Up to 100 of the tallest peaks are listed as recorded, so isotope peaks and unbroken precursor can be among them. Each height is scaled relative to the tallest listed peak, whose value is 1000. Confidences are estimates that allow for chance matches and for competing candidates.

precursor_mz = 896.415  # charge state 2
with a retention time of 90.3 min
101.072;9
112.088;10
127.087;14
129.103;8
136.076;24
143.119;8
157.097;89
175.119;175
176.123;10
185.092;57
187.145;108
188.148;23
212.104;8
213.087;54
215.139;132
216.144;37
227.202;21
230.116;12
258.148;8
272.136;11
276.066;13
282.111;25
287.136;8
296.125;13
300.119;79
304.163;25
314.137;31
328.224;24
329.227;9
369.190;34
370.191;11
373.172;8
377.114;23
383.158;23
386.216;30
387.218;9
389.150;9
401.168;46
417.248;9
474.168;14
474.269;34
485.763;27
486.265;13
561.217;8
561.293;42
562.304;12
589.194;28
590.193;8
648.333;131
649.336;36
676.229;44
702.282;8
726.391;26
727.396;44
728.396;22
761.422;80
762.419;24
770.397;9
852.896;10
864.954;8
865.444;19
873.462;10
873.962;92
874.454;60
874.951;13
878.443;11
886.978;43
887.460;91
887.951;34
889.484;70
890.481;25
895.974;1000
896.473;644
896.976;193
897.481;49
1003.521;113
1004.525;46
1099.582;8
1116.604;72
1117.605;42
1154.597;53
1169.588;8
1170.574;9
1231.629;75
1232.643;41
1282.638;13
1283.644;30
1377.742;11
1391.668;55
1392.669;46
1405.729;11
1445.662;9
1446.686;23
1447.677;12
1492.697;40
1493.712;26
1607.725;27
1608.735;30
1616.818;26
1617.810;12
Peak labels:
ion	m/z
y1+ +R	175.119
y2+ +E	304.163
y3+ +I	417.248
y4+ +G	474.269
y5+ +S	561.293
y6+ +S	648.333
y7+ +L	761.422
y8+ +Q	889.484
y9+ +N	1003.521
y10+ +L	1116.604
y11+ +D	1231.629
y12+ +C[Carbamidomethyl]	1391.668
y13+ +T	1492.697
y14+ +D	1607.725
y15++ +P	852.896
b2+ +SP	185.092
b3+ +D	300.119
b4+ +T	401.168
b6+ +C[Carbamidomethyl]D	676.229
y2-NH3+	287.136
y10-NH3+	1099.582
b3-H2O+	282.111
b4-H2O+	383.158
a2+	157.097
a4+	373.172
internal PD	213.087
internal C[Carbamidomethyl]D	276.066
internal PDT-H2O	296.125
internal PDT	314.137
internal DTC[Carbamidomethyl]	377.114
internal C[Carbamidomethyl]DL	389.150
internal PDTC[Carbamidomethyl]	474.168
internal PDTC[Carbamidomethyl]D	589.194
internal PDTC[Carbamidomethyl]DL	702.282
immonium Q	101.072
immonium R-NH3	112.088
y1+ isotope	176.123
internal PDTC[Carbamidomethyl]D isotope	590.193
y6+ isotope	649.336
y7+ isotope	762.419
y8+ isotope	890.481
y9+ isotope	1004.525
y10+ isotope	1117.605
y11+ isotope	1232.643
y12+ isotope	1392.669
y13+ isotope	1493.712
y14+ isotope	1608.735
Proposed peptide: SPDTC[Carbamidomethyl]DLNQLSSGIER
Certainty: 99%
Modifications: carbamidomethylation on C5; Molecular formula: C71H118N22O30S; Bonds covered: 15 of 15; From protein: Complement C3 (C3, A0A8C0NYP3); Residues: 1462-1477; Taxon: Canis lupus; Observed mass: 1790.815 Da

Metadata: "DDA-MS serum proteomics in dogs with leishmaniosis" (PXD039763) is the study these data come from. The analysed material came from Canis lupus familiaris. Recorded for this sample: material: serum; extract: SCX elution 100 mM NH4HCO3. Proteins were subjected to digestion with trypsin. Acquired on Q Exactive.